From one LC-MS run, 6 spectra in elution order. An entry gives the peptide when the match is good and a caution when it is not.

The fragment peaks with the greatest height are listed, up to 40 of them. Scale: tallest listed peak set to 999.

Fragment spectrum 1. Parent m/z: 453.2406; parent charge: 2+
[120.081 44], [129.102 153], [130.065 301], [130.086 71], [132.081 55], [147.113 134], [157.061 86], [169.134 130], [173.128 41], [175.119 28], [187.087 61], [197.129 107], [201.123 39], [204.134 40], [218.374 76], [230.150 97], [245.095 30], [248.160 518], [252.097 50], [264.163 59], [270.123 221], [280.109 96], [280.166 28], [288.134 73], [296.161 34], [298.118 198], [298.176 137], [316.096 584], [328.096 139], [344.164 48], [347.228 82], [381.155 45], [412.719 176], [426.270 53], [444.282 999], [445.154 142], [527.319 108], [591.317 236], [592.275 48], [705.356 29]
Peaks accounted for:
147.11 y1 +K
592.28 y4 +LC(+57.02)D(+57.02)
705.36 y5 +I
201.12 b2 +VT
129.10 y1-H2O
130.09 y1-NH3
173.13 a2
Best hit: VTILC(+57.02)D(+57.02)K [tentative, 40%]

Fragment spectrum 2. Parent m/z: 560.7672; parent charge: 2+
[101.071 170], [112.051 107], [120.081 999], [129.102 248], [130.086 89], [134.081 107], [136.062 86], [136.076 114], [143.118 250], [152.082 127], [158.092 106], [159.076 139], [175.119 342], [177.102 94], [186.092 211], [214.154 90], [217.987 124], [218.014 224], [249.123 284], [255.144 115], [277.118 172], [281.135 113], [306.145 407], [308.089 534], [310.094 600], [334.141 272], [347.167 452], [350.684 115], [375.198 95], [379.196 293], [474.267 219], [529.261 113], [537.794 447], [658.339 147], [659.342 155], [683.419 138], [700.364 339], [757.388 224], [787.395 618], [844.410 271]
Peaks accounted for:
175.12 y1 +R
375.20 y3 +AE
474.27 y4 +V
700.36 y6 +PE
350.68 y6^2+
787.40 y7 +S
334.14 b2 +FE(+57.02)
158.09 y1-NH3
306.15 a2
120.08 F immonium
Best hit: FE(+57.02)SPEVAER [tentative, 45%]; alternatively (+57.02)-FESPEVAER [doubtful, 25%]

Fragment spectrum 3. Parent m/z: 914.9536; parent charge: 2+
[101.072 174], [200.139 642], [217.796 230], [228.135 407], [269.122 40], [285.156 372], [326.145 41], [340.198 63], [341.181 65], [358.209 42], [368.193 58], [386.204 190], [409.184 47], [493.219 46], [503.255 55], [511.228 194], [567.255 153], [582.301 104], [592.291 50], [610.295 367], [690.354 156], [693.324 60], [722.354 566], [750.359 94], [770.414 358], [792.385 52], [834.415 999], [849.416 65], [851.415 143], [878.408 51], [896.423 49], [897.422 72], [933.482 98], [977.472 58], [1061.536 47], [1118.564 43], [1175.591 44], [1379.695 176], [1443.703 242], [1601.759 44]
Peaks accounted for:
409.18 y3 +M(+15.99)SR
567.26 y5 +SA
834.42 y8 +PGI
933.48 y9 +V
1061.54 y11 +GA
1118.56 y12 +G
1175.59 y13 +G
1443.70 y17
722.35 y17^2+
1601.76 y19 +GT
228.14 b2 +(+57.02)-AV
285.16 b3 +G
386.20 b4 +T
896.42 b12
503.26 y5-CH4SO
770.41 y8-CH4SO
1379.70 y17-CH4SO
690.35 y17-CH4SO^2+
792.39 y19-H2O^2+
368.19 b4-H2O
750.36 b10-H2O
878.41 b12-H2O
977.47 b13-H2O
101.07 a1
200.14 a2
358.21 a4
269.12 PGGG internal
326.15 PGGGG internal
Best hit: (+57.02)-AVGTPGGGGGGAVPGISAM(+15.99)SR [leaning, 70%]

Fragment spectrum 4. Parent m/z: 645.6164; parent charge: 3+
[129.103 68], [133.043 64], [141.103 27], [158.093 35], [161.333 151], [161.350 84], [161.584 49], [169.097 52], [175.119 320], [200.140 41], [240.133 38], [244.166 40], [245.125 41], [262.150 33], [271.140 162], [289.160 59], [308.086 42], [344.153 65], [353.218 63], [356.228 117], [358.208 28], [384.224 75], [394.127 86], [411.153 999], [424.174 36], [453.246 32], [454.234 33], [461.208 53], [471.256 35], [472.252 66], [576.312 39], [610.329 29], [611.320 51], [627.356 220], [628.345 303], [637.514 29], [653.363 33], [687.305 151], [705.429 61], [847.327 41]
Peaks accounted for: no ion series assigned
Best hit: no peptide assigned

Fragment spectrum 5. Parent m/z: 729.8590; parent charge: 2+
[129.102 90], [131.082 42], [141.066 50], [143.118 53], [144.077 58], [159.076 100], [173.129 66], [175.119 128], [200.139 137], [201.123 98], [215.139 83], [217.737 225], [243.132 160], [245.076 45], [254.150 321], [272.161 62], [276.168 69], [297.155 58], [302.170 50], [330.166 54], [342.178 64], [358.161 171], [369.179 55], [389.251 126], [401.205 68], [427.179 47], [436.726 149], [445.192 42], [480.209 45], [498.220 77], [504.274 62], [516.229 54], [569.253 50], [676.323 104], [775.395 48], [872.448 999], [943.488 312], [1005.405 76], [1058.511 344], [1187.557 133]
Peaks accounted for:
175.12 y1 +R
276.17 y2 +T
389.25 y3 +L
504.27 y4 +D
676.32 y5 +D(+57.02)
775.40 y6 +V
872.45 y7 +P
436.73 y7^2+
943.49 y8 +A
1058.51 y9 +D
1187.56 y10 +E
159.08 b2 +AS
272.16 b3 +L
401.21 b4 +E
516.23 b5 +D
141.07 b2-H2O
254.15 b3-H2O
498.22 b5-H2O
569.25 b6-H2O
131.08 a2
173.13 SL-CO internal
201.12 SL internal
215.14 LT internal
243.13 LE internal
245.08 ED internal
330.17 SLE internal
358.16 LED internal
369.18 PVD(+57.02) internal
445.19 SLED internal
Best hit: ASLEDAPVD(+57.02)DLTR [leaning, 70%]; alternatively ASLEDAPVDD(+57.02)LTR [doubtful, 5%]

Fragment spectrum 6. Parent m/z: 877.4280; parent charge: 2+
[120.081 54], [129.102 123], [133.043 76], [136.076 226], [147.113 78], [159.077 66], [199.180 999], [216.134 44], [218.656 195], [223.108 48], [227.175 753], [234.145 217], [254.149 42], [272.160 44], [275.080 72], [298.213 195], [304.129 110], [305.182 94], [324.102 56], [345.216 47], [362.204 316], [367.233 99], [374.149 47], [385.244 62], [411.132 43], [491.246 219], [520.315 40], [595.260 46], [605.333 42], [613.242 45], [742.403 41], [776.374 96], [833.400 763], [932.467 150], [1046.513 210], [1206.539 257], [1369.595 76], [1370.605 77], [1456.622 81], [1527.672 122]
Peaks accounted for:
147.11 y1 +K
234.15 y2 +S
305.18 y3 +A
362.20 y4 +G
491.25 y5 +E
776.37 y7 +D(+57.02)I
833.40 y8 +G
932.47 y9 +V
1046.51 y10 +N
1206.54 y11 +C(+57.02)
1369.60 y12 +Y
1527.67 y14 +AS
227.18 b2 +LI
298.21 b3 +A
385.24 b4 +S
129.10 y1-H2O
216.13 y2-H2O
595.26 y11-NH3^2+
367.23 b4-H2O
199.18 a2
159.08 AS internal
254.15 IAS-H2O internal
272.16 IAS internal
275.08 C(+57.02)N internal
324.10 YC(+57.02) internal
374.15 C(+57.02)NV internal
411.13 SYC(+57.02) internal
133.04 C(cam) immonium
136.08 Y immonium
1370.61 y12 M+1
Best hit: LIASYC(+57.02)NVGD(+57.02)IEGASK [leaning, 70%]

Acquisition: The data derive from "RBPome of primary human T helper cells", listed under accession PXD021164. Species of origin: Homo sapiens. Experimental condition: material: CD4+ T helper cells (TH0 culture); treatment: UV crosslinking; extract: oligo-dT RNA interactome capture eluate, RNase treated. Proteins were cut into peptides with trypsin. The fragmentation method was HCD, and the measurements were made on Q Exactive HF.